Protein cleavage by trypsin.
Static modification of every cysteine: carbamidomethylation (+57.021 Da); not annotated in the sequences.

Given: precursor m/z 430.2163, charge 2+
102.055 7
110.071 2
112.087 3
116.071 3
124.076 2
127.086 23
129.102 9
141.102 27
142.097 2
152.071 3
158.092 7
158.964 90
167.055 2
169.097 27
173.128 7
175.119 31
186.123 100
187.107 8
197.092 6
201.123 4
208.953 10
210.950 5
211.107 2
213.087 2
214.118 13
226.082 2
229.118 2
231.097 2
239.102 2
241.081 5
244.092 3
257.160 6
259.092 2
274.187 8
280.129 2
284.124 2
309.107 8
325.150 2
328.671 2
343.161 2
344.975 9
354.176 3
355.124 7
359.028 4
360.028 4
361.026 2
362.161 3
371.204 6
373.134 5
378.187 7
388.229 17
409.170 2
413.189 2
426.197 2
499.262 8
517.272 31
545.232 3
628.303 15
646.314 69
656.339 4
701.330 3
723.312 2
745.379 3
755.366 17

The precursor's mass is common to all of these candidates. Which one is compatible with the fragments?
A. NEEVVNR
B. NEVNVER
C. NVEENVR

Answer: C (NVEENVR). Looking at matched b and y ions, we get 5 for A, 5 for B and 8 for C.

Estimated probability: 99%
Annotation: {"y1": 175.119, "y2": 274.187, "y3": 388.229, "y4": 517.272, "y5": 646.314, "y6": 745.379, "b2": 214.118, "b3": 343.161, "y1-NH3": 158.092, "y2-NH3": 257.160, "y3-NH3": 371.204, "y4-H2O": 499.262, "y5-H2O": 628.303, "b2-NH3": 197.092, "b3-H2O": 325.150, "a2": 186.123, "internal-VE-CO": 201.123, "internal-VE-H2O": 211.107, "internal-EN-H2O": 226.082, "internal-VE": 229.118, "internal-EE-CO": 231.097, "internal-EE-H2O": 241.081, "internal-EN": 244.092, "internal-EE": 259.092, "internal-EEN-H2O": 355.124, "internal-EEN": 373.134, "Imm-E": 102.055, "Imm-R-NH3": 112.087}